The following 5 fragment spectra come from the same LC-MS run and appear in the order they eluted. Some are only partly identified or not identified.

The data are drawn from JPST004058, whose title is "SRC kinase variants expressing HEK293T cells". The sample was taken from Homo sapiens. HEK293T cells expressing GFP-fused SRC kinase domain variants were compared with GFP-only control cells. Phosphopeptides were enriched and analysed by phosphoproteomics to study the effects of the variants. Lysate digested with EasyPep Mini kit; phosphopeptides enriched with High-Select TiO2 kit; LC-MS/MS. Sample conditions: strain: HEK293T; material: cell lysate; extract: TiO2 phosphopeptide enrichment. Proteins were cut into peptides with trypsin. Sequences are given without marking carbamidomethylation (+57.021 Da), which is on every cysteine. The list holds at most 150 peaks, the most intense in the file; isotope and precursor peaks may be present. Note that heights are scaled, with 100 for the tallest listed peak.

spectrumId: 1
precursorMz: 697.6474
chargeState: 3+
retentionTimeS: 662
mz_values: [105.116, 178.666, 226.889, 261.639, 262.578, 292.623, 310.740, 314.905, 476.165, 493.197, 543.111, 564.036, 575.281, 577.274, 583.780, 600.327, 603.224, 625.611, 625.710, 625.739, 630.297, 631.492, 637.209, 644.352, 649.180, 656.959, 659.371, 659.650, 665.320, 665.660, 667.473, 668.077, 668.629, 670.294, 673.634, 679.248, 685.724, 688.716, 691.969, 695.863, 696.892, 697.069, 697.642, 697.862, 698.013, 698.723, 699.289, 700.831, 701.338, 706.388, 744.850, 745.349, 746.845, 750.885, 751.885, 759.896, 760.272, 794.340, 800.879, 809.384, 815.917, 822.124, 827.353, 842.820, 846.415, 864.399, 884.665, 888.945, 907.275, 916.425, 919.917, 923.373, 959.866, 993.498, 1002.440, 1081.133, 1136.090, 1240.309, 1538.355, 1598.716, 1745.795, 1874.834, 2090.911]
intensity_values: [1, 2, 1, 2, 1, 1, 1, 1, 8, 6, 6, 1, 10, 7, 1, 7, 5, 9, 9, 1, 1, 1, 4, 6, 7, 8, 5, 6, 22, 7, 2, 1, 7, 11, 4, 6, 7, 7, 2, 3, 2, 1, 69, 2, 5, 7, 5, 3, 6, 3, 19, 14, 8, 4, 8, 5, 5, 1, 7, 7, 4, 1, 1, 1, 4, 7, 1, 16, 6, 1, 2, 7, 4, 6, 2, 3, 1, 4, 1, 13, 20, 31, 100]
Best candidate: SEEEQSS[+79.9663]SSVKKDETNVK
Posterior probability: 30%
Other contenders: SEEEQSSSS[+79.9663]VKKDETNVK, 20%; SEEEQSSS[+79.9663]SVKKDETNVK, 15%; SEEEQSSSSVKKDET[+79.9663]NVK, 15%; none of these, 20%
The fragments leave the site open.
Explained peaks for the leading candidate:
2090.911 → p
697.642 → p+++
1874.834 → y16
1745.795 → y15
744.850 → y13++
745.349 → y13++ iso1
923.373 → b16++
668.629 → y17+++
864.399 → y15-H2O++
701.338 → y12++
603.224 → b5
759.896 → y14-H3PO4++
695.863 → y13-H3PO4++
691.969 → p-NH3+++
1002.440 → y17++

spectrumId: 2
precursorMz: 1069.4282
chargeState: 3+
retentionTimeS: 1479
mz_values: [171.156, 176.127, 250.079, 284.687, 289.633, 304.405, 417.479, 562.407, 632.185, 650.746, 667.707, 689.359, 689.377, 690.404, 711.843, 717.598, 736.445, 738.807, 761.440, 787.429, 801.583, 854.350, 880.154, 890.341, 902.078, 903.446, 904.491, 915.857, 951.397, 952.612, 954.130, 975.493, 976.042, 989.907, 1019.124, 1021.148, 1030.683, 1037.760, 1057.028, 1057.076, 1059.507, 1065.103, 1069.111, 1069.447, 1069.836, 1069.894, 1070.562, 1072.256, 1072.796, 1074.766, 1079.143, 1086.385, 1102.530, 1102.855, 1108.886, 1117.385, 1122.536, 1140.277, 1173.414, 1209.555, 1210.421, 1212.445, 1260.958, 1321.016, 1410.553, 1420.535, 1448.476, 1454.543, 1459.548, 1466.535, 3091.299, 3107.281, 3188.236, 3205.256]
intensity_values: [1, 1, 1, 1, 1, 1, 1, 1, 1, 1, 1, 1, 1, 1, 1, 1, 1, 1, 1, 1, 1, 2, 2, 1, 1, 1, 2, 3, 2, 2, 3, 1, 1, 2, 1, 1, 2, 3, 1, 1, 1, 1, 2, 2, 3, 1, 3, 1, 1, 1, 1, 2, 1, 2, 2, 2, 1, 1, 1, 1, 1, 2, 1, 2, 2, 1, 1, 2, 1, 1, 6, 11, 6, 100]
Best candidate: KVTSPSSSSSSSS[+79.9663]SDSES[+79.9663]DDEADVSEVTPR
Posterior probability: 20%
Other contenders: KVTSPSSSSSSSSS[+79.9663]DSES[+79.9663]DDEADVSEVTPR, 20%; KVTSPSSSSSSSS[+79.9663]SDS[+79.9663]ESDDEADVSEVTPR, 15%; KVTSPSSSSSSSSS[+79.9663]DS[+79.9663]ESDDEADVSEVTPR, 10%; none of these, 35%
The fragments leave the site open.
Explained peaks for the leading candidate:
915.857 → y16++
854.350 → b17++
1117.385 → b21++
1108.886 → b21-NH3++
1086.385 → y19++
1459.548 → b28-NH3++
787.429 → y7
1122.536 → b12
1173.414 → y21++
1102.530 → y10
1210.421 → b23++

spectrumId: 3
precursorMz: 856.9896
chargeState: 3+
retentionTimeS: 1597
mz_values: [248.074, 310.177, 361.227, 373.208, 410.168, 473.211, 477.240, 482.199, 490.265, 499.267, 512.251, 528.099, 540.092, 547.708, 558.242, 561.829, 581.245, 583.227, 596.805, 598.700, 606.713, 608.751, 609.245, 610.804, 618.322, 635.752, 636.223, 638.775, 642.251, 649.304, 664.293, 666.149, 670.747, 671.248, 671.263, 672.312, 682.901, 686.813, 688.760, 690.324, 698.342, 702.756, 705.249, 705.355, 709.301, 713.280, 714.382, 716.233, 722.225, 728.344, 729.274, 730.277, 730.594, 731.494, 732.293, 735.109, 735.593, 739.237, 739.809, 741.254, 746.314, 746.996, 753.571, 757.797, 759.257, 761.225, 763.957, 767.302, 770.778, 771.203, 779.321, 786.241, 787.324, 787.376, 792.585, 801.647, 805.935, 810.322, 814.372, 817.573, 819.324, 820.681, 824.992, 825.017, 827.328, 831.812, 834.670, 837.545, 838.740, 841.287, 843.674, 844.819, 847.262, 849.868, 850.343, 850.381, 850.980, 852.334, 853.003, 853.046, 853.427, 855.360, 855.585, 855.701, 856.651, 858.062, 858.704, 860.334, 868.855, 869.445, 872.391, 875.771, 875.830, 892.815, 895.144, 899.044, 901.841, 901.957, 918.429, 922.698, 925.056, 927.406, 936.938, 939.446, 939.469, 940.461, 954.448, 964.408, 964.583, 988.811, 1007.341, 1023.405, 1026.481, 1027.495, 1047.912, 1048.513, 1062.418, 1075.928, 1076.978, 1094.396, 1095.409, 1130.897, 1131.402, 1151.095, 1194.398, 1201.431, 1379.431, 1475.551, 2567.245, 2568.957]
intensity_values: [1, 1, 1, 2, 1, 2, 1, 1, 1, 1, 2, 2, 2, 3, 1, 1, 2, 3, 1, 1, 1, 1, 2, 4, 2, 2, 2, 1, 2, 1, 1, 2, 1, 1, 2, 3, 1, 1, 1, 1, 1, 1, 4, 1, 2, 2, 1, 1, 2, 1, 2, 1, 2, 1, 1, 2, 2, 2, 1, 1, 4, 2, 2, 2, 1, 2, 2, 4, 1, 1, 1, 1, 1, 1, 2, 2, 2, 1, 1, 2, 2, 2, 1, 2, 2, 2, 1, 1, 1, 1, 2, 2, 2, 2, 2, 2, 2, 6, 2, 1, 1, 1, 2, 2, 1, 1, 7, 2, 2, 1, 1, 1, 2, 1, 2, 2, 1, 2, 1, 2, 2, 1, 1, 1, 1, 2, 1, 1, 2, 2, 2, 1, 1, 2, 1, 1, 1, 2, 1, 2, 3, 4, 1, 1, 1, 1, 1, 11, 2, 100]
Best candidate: KRDQEEEMDY[+79.9663]APDDVY[+79.9663]DYK
Posterior probability: 85%
Other contenders: KRDQEEEMDY[+79.9663]APDDVYDY[+79.9663]K, 5%
The fragments leave the site open.
Explained peaks for the leading candidate:
2568.957 → p
1475.551 → b11
767.302 → y5
583.227 → y9++
547.708 → y8++
581.245 → b9++
729.274 → b11-H2O++
850.980 → p-H2O+++
702.756 → b10++
310.177 → y2
901.841 → b14++

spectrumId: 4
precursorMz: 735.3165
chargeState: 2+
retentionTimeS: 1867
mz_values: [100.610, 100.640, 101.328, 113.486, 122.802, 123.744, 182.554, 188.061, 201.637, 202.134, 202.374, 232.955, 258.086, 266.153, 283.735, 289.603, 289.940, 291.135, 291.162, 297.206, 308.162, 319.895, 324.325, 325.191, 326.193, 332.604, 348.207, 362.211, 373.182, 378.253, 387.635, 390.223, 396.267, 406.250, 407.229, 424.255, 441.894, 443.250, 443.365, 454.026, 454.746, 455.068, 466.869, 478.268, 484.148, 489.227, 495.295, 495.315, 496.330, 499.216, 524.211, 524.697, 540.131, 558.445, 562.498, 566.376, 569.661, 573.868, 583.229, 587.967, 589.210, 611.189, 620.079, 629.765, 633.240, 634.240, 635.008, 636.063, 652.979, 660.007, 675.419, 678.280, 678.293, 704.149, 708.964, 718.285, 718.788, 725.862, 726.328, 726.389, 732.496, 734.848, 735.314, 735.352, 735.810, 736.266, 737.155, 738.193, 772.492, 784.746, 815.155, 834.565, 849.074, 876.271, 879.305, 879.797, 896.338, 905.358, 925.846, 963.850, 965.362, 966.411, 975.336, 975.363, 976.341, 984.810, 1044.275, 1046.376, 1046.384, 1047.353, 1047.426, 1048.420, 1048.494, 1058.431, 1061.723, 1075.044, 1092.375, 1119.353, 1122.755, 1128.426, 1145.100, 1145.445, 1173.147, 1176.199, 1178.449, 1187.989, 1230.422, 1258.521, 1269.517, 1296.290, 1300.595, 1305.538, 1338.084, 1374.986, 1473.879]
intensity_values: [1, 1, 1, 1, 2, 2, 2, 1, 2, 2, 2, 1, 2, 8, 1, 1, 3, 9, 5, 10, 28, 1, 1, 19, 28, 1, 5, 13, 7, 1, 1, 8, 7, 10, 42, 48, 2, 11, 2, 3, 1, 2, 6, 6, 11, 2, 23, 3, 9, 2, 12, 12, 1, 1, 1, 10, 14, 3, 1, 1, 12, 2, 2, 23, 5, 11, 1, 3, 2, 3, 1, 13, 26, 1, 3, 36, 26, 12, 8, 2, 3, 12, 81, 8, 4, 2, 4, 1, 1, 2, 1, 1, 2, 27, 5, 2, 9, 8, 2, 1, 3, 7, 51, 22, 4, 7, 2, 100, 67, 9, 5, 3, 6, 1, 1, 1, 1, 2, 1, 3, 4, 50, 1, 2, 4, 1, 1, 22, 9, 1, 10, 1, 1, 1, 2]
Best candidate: NPLVAVY[+79.9663]Y[+79.9663]TNR
Posterior probability: 99%
Explained peaks:
1046.376 → y7
735.314 → p++
975.336 → y6
1145.445 → y8
424.255 → b4
407.229 → b4-NH3
308.162 → b3-NH3
876.271 → y5
678.293 → y10++
495.295 → b5
629.765 → y9++
1258.521 → y9
325.191 → b3
406.250 → b4-H2O
373.182 → y3-NH3
478.268 → b5-NH3
633.240 → y4
735.810 → p++ iso1
976.341 → y6 iso1
1128.426 → y8-NH3

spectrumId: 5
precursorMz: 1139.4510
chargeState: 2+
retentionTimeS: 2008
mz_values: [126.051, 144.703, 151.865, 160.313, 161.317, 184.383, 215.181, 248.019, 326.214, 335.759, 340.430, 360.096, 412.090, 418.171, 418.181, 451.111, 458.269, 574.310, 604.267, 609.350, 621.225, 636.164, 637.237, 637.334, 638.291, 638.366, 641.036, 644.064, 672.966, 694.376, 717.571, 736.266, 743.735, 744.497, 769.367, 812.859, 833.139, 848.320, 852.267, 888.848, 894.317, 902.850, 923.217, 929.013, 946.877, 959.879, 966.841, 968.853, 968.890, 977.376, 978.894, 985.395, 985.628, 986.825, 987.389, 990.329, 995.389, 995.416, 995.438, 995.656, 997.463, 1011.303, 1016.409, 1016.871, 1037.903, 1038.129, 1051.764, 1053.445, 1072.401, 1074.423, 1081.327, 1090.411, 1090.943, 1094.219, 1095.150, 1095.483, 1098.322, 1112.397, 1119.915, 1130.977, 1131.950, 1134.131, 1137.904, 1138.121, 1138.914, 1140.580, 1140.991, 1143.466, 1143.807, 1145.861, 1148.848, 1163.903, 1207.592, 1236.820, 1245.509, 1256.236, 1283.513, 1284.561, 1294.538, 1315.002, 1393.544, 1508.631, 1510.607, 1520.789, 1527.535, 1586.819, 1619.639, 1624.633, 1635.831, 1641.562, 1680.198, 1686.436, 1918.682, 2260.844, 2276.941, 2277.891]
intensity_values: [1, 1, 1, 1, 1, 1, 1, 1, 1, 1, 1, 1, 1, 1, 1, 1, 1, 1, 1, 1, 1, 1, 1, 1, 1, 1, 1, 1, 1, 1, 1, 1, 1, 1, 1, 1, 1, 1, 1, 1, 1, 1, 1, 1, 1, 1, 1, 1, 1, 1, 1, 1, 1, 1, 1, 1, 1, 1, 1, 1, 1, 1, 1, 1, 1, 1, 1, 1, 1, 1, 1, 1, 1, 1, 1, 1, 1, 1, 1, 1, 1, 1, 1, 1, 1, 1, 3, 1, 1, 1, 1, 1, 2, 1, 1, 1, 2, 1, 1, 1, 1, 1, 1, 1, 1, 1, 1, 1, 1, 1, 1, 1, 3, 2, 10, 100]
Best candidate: FVINYDY[+79.9663]PNSSEDY[+79.9663]VHR
Posterior probability: 25%
Other contenders: FVINYDY[+79.9663]PNSS[+79.9663]EDYVHR, 10%; FVINY[+79.9663]DYPNSSEDY[+79.9663]VHR, 10%; FVINYDY[+79.9663]PNS[+79.9663]SEDYVHR, 10%; none of these, 45%
The fragments leave the site open.
Explained peaks for the leading candidate:
2277.891 → p
1918.682 → y14
1283.513 → y10
995.389 → b7
977.376 → b7-H2O
1641.562 → y12
1072.401 → y8
637.334 → b5
1624.633 → b13
985.395 → y7
894.317 → y13-NH3++
1074.423 → b8-H2O